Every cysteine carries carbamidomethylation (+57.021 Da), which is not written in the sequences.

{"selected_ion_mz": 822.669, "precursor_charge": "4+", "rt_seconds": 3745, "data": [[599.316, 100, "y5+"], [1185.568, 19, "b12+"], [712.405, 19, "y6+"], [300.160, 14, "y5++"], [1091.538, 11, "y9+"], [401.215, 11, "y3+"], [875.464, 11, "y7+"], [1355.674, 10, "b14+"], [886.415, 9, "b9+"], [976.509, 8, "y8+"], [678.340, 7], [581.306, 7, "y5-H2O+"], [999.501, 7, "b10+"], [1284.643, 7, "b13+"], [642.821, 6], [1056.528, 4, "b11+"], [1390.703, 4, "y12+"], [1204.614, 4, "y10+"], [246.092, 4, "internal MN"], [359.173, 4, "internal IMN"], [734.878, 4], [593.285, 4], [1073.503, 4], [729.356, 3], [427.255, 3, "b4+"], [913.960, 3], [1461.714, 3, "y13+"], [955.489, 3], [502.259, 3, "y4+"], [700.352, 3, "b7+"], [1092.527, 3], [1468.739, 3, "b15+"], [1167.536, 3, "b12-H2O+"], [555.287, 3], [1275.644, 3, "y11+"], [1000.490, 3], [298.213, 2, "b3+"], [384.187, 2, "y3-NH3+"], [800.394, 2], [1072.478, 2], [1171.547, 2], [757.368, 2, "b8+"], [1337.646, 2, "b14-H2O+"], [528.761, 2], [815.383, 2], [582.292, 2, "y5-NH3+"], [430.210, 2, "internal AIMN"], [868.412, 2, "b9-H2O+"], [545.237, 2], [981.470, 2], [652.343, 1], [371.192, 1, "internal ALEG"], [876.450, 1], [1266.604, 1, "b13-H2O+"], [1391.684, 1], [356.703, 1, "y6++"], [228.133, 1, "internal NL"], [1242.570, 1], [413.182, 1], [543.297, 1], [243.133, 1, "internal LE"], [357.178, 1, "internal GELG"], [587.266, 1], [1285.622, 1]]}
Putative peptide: LALEGDTGELGEVAIMNLADALDTYIPTPER
How sure: very strong
Formula: C143H231N35O51S | Calculated mass: 3286.6279 Da | Intensity explained: 82% | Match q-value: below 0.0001

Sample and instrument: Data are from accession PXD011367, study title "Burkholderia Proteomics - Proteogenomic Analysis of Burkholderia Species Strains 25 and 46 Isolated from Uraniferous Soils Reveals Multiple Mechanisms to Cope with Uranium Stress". The sample was taken from Burkholderia sp. H5.7(2011). Experimental condition: strain: SRS-46; genome: SAMN08567954; material: cells; treatment: untreated (no uranium); dose: 0 µM uranium; time: 1 day; medium: 4 M medium with 0.04% yeast extract. The peptides result from digestion with trypsin. Data acquired on Q Exactive.